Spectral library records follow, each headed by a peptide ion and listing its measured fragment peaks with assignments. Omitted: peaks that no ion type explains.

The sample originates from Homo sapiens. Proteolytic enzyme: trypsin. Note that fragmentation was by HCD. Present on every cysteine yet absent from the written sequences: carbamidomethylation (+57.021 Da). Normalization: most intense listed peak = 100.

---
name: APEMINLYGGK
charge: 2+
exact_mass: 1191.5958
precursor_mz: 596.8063
data:
- [102.055, 18, "imm. E"]
- [129.102, 60, "y1-H2O"]
- [130.086, 33, "y1-NH3"]
- [136.075, 66, "imm. Y"]
- [141.102, 62, "a2"]
- [147.112, 43, "y1"]
- [169.097, 50, "b2"]
- [199.106, 21, "internal PE-CO"]
- [200.139, 7, "internal IN-CO"]
- [204.134, 7, "y2"]
- [227.102, 52, "internal PE"]
- [228.134, 7, "internal IN"]
- [261.154, 41, "y3"]
- [280.128, 7, "b3-H2O"]
- [298.138, 34, "b3"]
- [358.141, 9, "internal PEM"]
- [424.216, 29, "y4"]
- [537.297, 19, "y5"]
- [561.285, 100, "y10++"]
- [651.346, 41, "y6"]
- [764.429, 57, "y7"]
- [895.467, 67, "y8"]
- [1024.509, 57, "y9"]
Confidence in the match: 0.99

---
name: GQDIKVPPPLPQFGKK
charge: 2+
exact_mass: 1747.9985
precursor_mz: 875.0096
data:
- [129.103, 11, "y1-H2O"]
- [130.086, 1, "y1-NH3"]
- [147.113, 1, "y1"]
- [186.089, 5, "b2"]
- [226.118, 2, "internal PQ"]
- [242.187, 4, "internal IK"]
- [284.090, 4, "b3-NH3"]
- [301.115, 29, "b3"]
- [357.216, 1, "internal DIK"]
- [386.204, 11, "a4"]
- [397.174, 1, "b4-NH3"]
- [405.255, 3, "internal PPPL"]
- [414.199, 16, "b4"]
- [456.284, 1, "internal DIKV"]
- [479.302, 1, "y4"]
- [485.275, 1, "internal QDIK"]
- [542.296, 5, "b5"]
- [554.833, 5, "y10++"]
- [558.307, 2, "internal PQFGK"]
- [613.371, 10, "a6"]
- [623.354, 10, "b6-H2O"]
- [624.346, 3, "b6-NH3"]
- [641.364, 49, "b6"]
- [668.410, 1, "y12++"]
- [704.412, 15, "y6"]
- [738.421, 2, "b7"]
- [914.550, 7, "y8"]
- [1011.598, 13, "y9"]
- [1045.617, 1, "b10"]
- [1091.631, 3, "y10-NH3"]
- [1108.654, 100, "y10"]
- [1207.719, 11, "y11"]
- [1335.823, 1, "y12"]
- [1336.834, 2, "y12 isotope"]
Confidence in the match: 0.99

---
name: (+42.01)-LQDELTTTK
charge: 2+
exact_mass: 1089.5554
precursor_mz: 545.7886
data:
- [128.108, 72, "a1"]
- [129.103, 17, "y1-H2O"]
- [130.087, 13, "y1-NH3"]
- [147.114, 24, "y1"]
- [156.103, 56, "b1"]
- [227.068, 14, "internal DE-H2O"]
- [230.152, 6, "y2-H2O"]
- [244.095, 27, "internal QD"]
- [245.079, 8, "internal DE"]
- [248.162, 28, "y2"]
- [284.162, 24, "b2"]
- [349.211, 46, "y3"]
- [355.128, 5, "internal QDE-H2O"]
- [358.165, 6, "internal DEL"]
- [373.139, 12, "internal QDE"]
- [399.187, 12, "b3"]
- [432.248, 7, "y4-H2O"]
- [450.261, 76, "y4"]
- [459.236, 86, "y8-H2O++"]
- [528.233, 8, "b4"]
- [563.344, 41, "y5"]
- [674.382, 11, "y6-H2O"]
- [692.386, 36, "y6"]
- [789.397, 9, "y7-H2O"]
- [807.414, 100, "y7"]
- [917.462, 8, "y8-H2O"]
- [918.448, 39, "y8-NH3"]
- [935.476, 26, "y8"]
Confidence in the match: 0.99